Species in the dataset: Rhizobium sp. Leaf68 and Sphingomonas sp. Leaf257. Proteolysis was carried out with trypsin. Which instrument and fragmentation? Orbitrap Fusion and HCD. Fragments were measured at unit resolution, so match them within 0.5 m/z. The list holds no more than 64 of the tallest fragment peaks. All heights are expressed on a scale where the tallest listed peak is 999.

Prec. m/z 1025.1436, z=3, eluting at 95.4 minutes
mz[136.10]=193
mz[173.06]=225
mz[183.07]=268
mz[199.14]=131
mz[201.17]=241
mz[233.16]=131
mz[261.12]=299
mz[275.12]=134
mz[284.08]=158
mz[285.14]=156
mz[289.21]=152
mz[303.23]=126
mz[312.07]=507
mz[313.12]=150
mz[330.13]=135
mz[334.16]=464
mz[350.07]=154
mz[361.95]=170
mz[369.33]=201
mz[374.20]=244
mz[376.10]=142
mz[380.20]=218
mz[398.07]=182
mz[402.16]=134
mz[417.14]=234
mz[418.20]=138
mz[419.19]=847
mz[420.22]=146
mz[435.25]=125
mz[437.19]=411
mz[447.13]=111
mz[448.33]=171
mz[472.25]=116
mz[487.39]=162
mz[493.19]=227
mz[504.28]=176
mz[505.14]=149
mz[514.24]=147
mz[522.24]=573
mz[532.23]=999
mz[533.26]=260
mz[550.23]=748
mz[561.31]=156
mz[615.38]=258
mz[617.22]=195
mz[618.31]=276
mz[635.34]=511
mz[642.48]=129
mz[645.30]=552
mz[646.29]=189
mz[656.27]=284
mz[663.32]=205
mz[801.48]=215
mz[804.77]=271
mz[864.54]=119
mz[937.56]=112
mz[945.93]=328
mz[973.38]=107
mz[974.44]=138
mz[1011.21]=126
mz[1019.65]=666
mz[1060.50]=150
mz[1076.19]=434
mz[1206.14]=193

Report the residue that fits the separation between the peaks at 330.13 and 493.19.
Spacing 163.06 -> tyrosine (Y), residue mass 163.06.

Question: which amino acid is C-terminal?
The residue is arginine (R).

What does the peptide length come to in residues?
It contains 29 residues.

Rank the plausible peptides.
{"LSEYGIPYLFYEDTAGGHSGDADIAQGAR": "firm, 98%"}

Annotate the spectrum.
Y immonium at 136.10, a2 at 173.06, b2-H2O at 183.07, b2 at 201.17, y3 at 303.23, b3-H2O at 312.07, b3 at 330.13, y10++ at 487.39, b4 at 493.19, b5-H2O at 532.23, b5-H2O isotope at 533.26, b5 at 550.23, y6 at 615.38, a6 at 635.34, b6-H2O at 645.30, b6-H2O isotope at 646.29, y14++ at 656.27, b6 at 663.32, y8 at 801.48, y18++ at 864.54, y19++ at 945.93, y10 at 973.38, y20++ at 1019.65, y11 at 1060.50, y21++ at 1076.19, y23++ at 1206.14

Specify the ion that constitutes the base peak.
The peak at m/z 532.23 is the ion b5-H2O, which here means the first 5 residues (LSEYG), charge 1+ after loss of water.